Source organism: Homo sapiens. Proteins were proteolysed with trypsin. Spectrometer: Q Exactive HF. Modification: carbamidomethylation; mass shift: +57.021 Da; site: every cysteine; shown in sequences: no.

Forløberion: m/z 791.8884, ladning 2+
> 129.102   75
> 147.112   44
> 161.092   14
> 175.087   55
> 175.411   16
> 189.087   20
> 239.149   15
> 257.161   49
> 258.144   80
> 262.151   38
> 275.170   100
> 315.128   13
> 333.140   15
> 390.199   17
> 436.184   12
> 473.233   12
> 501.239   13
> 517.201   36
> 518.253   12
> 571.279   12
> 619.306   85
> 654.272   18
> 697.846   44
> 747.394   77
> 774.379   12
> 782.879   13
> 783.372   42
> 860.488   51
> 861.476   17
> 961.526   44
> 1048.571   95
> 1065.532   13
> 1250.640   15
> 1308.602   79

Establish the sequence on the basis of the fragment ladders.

The precursor's neutral mass is 1581.762 Da, given m/z 791.8884 and charge 2+.

In the y series, reading runs from the C-terminus and begins at water plus a proton (19.018):
y1 147.112: +128.094 = K
y2 275.170: +128.058 = Q
y3 390.199: +115.029 = D
y4 518.253: +128.054 = Q
y5 619.306: +101.053 = T
y6 747.394: +128.088 = K
y7 860.488: +113.094 = L/I
y8 961.526: +101.038 = T
y9 1048.571: +87.045 = S
y(n) 1250.640: +202.069 = a gap that fits A + M, or D + S (order open)
Beyond the last y ion, up to the whole peptide (MH+): 332.13 = an unassigned stretch

b series (read from the N-terminus; start 1.007, a proton):
b2 189.087: +188.080 = a gap that fits G + M, or S + T (order open)
b4 333.140: +144.053 = a gap that fits G + S (order open)
b(n) 1065.532: +732.392 = an unassigned stretch
b(n) 1308.602: +243.070 = a gap that fits D + Q, or E + N (order open)
From the final b ion to the whole peptide (MH+ minus water): 256.16 = a gap that fits K + Q (order open)

Combined: {188.080}{144.053}{202.069}STLKTQDQK. These steps give only the mass of each gap. Leu and Ile weigh the same, so both are written L.

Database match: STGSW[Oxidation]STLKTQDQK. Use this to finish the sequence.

- ST: calculated 188.080, observed 188.080
- GS: calculated 144.053, observed 144.053
- W[Oxidation]: calculated 202.074, observed 202.069
Its calculated mass is 1581.763 Da, and the precursor gives 1581.762.

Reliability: very likely, 90%
Fragment matches: 129.102: y1-H2O, 147.112: y1, 161.092: a2, 189.087: b2, 257.161: y2-H2O, 258.144: y2-NH3, 275.170: y2, 315.128: b4-H2O, 333.140: b4, 390.199: y3, 473.233: int KTQD, 501.239: y4-NH3, 517.201: b5-H2O, 518.253: y4, 619.306: y5, 697.846: y12²⁺, 747.394: y6, 782.879: prec-H2O²⁺, 783.372: prec-NH3²⁺, 860.488: y7, 961.526: y8, 1048.571: y9, 1065.532: b10, 1250.640: y10, 1308.602: b12